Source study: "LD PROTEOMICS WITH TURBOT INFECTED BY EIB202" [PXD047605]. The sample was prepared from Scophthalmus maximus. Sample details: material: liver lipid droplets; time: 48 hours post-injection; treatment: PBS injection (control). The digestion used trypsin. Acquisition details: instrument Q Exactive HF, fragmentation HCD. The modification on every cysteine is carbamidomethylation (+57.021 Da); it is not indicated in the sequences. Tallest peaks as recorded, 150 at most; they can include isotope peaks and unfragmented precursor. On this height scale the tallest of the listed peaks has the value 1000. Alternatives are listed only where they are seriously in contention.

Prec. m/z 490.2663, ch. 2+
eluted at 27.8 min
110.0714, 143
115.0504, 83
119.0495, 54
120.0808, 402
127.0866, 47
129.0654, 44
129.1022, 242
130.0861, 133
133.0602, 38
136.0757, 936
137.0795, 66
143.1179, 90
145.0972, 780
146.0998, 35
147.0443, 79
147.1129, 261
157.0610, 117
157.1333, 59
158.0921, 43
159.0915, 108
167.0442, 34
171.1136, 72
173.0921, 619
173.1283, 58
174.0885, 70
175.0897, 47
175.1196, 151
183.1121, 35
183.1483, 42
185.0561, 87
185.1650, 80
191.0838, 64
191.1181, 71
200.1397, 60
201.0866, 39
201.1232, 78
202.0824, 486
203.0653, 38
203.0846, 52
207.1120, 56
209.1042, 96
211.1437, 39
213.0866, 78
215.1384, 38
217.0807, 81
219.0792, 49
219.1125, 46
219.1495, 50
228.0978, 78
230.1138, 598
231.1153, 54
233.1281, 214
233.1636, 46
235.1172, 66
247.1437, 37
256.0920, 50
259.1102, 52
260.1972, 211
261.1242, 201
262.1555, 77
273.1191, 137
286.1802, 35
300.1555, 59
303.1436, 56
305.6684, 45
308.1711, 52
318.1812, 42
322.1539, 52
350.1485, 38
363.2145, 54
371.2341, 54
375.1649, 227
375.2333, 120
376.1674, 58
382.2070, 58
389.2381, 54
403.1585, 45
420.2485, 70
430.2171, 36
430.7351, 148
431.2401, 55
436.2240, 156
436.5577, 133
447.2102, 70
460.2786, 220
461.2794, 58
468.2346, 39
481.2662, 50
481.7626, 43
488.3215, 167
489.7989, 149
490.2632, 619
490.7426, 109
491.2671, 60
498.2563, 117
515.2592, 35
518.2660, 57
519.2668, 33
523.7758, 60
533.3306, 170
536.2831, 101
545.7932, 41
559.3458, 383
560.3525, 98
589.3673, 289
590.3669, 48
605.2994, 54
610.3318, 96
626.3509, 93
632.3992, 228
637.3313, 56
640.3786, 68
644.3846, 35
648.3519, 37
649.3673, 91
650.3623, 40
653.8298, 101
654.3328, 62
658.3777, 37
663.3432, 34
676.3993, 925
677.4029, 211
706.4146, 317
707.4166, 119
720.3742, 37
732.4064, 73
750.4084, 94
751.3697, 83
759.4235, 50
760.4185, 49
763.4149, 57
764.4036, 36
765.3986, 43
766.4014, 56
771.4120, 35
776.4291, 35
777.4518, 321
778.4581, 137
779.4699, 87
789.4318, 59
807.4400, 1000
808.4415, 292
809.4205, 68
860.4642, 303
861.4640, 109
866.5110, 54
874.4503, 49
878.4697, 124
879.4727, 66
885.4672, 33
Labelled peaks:
175.1196	y1 +R
262.1555	y2 +S
375.2333	y3 +L
488.3215	y4 +L
589.3673	y5 +T
676.3993	y6 +S
807.4400	y7 +M
878.4697	y8 +A
173.0921	b2 +TA
605.2994	b6
158.0921	y1-NH3
286.1802	y5-H2O++
658.3777	y6-H2O
789.4318	y7-H2O
860.4642	y8-H2O
430.7351	y8-H2O++
145.0972	a2
481.2662	prec-H2O++
490.2632	prec++
146.0998	a2 M+1
431.2401	y8-H2O++ M+1
590.3669	y5 M+1
677.4029	y6 M+1
808.4415	y7 M+1
861.4640	y8-H2O M+1
879.4727	y8 M+1
Candidate peptides: {"TAMSTLLSR": 0.99}
Molecular formula: C40H74N12O14S
Error: +1.3 ppm
Bonds covered: 8 of 8
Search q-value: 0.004
Order not fixed by the main ion series: none
Probably co-isolated: SNAFVAELK [z=2] - y1 147.1129, b2 202.0824, y2 260.1972, b3 273.1191, y3 389.2381, y4 460.2786, y5 559.3458, y6 706.4146, y7 777.4518